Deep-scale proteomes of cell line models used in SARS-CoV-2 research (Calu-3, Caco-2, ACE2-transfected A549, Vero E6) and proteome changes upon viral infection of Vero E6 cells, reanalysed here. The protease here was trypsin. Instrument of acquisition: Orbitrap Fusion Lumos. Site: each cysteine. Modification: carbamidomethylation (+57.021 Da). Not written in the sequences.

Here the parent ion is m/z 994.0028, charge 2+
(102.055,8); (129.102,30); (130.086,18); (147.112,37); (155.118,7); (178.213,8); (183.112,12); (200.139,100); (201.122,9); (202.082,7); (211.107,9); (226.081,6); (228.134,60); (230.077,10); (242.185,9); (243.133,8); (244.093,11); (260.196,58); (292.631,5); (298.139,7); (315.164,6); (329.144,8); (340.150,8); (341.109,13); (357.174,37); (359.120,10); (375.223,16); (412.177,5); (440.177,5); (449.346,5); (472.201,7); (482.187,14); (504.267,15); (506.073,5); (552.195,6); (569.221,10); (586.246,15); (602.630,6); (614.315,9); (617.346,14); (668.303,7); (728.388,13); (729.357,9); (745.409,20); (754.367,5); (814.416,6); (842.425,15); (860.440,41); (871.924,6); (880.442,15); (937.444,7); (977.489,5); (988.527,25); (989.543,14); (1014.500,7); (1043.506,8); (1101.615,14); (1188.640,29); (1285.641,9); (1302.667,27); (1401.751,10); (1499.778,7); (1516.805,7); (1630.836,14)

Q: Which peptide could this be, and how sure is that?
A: NLENDVNSLKDQLEDLK
Posterior probability: 99%
Other possibilities: none close

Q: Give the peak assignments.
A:
102.055,immonium E
129.102,y1-H2O
130.086,y1-NH3
147.112,y1
183.112,int(SL-H2O)
200.139,a2
201.122,int(SL)
202.082,int(NS)
211.107,b2-NH3
226.081,int(EN-H2O)
228.134,b2
230.077,int(ND)
242.185,y2-H2O
243.133,int(LE)
244.093,int(EN)
260.196,y2
315.164,int(NSL)
329.144,int(NDV)
340.150,b3-NH3
341.109,int(END-H2O)
357.174,b3
359.120,int(END)
375.223,y3
472.201,int(LEND)
504.267,y4
569.221,b5-NH3
586.246,b5
617.346,y5
728.388,y6-NH3
745.409,y6
842.425,y7-H2O
860.440,y7
871.924,y15-NH3(2+)
880.442,y15(2+)
988.527,y8
1101.615,y9
1188.640,y10
1285.641,y11-NH3
1302.667,y11
1401.751,y12
1499.778,y13-NH3
1516.805,y13
1630.836,y14